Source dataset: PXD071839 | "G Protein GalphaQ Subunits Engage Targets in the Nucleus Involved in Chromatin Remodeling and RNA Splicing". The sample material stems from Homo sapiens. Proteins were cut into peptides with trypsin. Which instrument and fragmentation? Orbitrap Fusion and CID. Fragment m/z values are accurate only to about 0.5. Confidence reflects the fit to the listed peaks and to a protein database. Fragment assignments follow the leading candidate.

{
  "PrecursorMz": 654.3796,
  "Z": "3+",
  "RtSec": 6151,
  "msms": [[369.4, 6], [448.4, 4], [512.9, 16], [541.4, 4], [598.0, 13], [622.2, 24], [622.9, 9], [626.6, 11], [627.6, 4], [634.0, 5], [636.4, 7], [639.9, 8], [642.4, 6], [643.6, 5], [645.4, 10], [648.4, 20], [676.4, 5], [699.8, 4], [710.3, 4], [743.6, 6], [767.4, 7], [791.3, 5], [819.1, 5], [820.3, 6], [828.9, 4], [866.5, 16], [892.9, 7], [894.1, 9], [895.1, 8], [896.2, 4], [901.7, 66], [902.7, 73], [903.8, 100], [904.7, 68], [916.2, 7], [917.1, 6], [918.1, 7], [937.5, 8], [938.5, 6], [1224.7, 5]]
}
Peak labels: 369.4 b1^2, 448.4 b3^2, 512.9 b4^2, 541.4 b5^2, 598.0 b6^2, 626.6 b7^2, 648.4 precursor-H2O^3, 699.8 b8^2, 710.3 y6, 743.6 b9^2, 767.4 y7, 894.1 b12^2, 937.5 y9, 938.5 y9 iso1, 1224.7 y12
Best match: (tmtpro)-K(tmtpro)GTEGLGFSITSR [confident]
Formula: C74[13C]14H147N19[15N]4O26
Calculated monoisotopic mass: 1960.1239 Da
Precursor error: -3.5 ppm
Share of listed intensity explained: 21%
Source protein: Partitioning defective 3 homolog (PARD3, Q8TEW0)
Protein positions: 466-478
Protein's organism: Homo sapiens